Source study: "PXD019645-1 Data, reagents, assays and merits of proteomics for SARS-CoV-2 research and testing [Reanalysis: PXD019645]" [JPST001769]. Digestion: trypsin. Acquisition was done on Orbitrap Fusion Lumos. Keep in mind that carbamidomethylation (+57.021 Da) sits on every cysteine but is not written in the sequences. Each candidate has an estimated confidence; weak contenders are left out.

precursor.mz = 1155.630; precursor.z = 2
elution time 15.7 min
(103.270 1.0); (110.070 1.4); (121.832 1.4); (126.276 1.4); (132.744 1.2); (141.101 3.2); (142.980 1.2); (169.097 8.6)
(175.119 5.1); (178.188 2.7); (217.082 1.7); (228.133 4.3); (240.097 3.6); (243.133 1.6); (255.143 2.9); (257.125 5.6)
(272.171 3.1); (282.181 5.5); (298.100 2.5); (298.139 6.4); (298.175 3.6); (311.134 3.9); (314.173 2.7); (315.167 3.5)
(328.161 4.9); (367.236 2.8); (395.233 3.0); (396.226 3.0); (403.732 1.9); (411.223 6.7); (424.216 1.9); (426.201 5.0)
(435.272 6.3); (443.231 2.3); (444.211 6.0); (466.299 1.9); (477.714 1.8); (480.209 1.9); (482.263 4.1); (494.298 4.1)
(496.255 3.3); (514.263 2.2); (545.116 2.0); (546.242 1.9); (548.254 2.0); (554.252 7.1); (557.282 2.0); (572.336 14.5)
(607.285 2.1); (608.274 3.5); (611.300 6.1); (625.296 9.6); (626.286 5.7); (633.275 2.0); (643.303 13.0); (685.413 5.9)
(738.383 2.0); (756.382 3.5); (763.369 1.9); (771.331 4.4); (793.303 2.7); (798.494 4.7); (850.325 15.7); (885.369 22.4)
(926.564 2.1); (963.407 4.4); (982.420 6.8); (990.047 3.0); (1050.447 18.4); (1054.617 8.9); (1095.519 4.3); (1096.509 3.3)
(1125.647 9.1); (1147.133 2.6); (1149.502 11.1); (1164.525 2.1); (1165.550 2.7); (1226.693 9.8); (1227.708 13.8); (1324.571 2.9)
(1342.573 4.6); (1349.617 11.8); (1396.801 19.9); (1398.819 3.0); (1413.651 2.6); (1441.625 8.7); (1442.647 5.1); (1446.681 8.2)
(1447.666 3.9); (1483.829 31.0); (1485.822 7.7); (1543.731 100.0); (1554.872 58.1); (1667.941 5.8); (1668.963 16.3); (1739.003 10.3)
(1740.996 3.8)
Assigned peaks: 175.119 [y1 +R], 435.272 [y3 +FL], 572.336 [y4 +H], 685.413 [y5 +I], 798.494 [y6 +I], 926.564 [y7 +Q], 1054.617 [y8 +Q], 1125.647 [y9 +A], 1226.693 [y10 +T], 1396.801 [y12 +GI], 1483.829 [y13 +S], 1554.872 [y14 +A], 1667.941 [y15 +I], 1739.003 [y16 +A], 217.082 [b2 +ES], 444.211 [b4 +VQ], 643.303 [b6 +QA], 756.382 [b7 +I], 298.139 [b3-H2O], 426.201 [b4-H2O], 554.252 [b5-H2O], 625.296 [b6-H2O], 626.286 [b6-NH3], 738.383 [b7-H2O], 1147.133 [precursor-NH3^2], 315.167 [internal SVQ], 328.161 [internal QQA], 110.070 [Imm-H], 1227.708 [y10 13C]
Top candidate: ESVQQAIASGITAQQIIHFLR
P(correct): 0.99
Molecular formula: C102H168N30O31; Bond coverage: 16 of 20; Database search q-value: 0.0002; Measured neutral mass: 2309.245 Da; Residues whose order the peaks leave open: E1-S2, V3-Q4, G10-I11, F19-L20